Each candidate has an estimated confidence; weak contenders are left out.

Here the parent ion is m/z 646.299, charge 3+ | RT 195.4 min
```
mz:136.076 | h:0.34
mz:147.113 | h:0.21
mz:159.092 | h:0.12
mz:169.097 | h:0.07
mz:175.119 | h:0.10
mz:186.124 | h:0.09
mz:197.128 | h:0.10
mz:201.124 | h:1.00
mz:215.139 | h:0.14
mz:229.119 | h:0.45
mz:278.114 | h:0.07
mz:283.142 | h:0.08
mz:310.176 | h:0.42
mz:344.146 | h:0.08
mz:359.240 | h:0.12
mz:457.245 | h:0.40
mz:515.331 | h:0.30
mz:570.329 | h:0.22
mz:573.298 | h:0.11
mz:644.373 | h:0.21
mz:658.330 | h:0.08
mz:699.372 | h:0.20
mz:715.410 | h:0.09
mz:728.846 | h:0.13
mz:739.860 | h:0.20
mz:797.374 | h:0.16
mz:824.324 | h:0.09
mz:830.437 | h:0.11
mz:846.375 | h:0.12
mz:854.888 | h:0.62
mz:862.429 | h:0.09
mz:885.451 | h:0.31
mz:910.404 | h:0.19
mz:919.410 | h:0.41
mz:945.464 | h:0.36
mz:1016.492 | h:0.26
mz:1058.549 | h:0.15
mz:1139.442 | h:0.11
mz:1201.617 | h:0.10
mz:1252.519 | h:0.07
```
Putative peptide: VEDDYNK(+57.02)MWEIFYK
Match probability: 0.90
PTMs: carbamidomethylation on K7
Formula: C90H125N19O27S
Monoisotopic mass: 1935.8713 Da
Observed mass: 1935.875 Da
Identified fragments:
```
mz:136.076 | h:0.34 | ion:imm Y
mz:147.113 | h:0.21 | ion:y1
mz:159.092 | h:0.12 | ion:imm W
mz:169.097 | h:0.07 | ion:?
mz:175.119 | h:0.10 | ion:?
mz:186.124 | h:0.09 | ion:?
mz:197.128 | h:0.10 | ion:?
mz:201.124 | h:1.00 | ion:a2
mz:215.139 | h:0.14 | ion:?
mz:229.119 | h:0.45 | ion:b2
mz:278.114 | h:0.07 | ion:internal YN
mz:283.142 | h:0.08 | ion:?
mz:310.176 | h:0.42 | ion:y2
mz:344.146 | h:0.08 | ion:b3
mz:359.240 | h:0.12 | ion:?
mz:457.245 | h:0.40 | ion:y3
mz:515.331 | h:0.30 | ion:?
mz:570.329 | h:0.22 | ion:y4
mz:573.298 | h:0.11 | ion:?
mz:644.373 | h:0.21 | ion:?
mz:658.330 | h:0.08 | ion:y9 2+
mz:699.372 | h:0.20 | ion:y5
mz:715.410 | h:0.09 | ion:?
mz:728.846 | h:0.13 | ion:?
mz:739.860 | h:0.20 | ion:y10 2+
mz:797.374 | h:0.16 | ion:y11 2+
mz:824.324 | h:0.09 | ion:?
mz:830.437 | h:0.11 | ion:?
mz:846.375 | h:0.12 | ion:y12-NH3 2+
mz:854.888 | h:0.62 | ion:y12 2+
mz:862.429 | h:0.09 | ion:?
mz:885.451 | h:0.31 | ion:y6
mz:910.404 | h:0.19 | ion:y13-H2O 2+
mz:919.410 | h:0.41 | ion:y13 2+
mz:945.464 | h:0.36 | ion:?
mz:1016.492 | h:0.26 | ion:y7
mz:1058.549 | h:0.15 | ion:?
mz:1139.442 | h:0.11 | ion:?
mz:1201.617 | h:0.10 | ion:y8
mz:1252.519 | h:0.07 | ion:?
```

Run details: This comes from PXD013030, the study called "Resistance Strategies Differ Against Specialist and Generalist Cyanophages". The sample: organism: Synechococcus; treatment: cyanophage infection. For digestion, trypsin was used. Instrument: Q Exactive (fragmentation by HCD).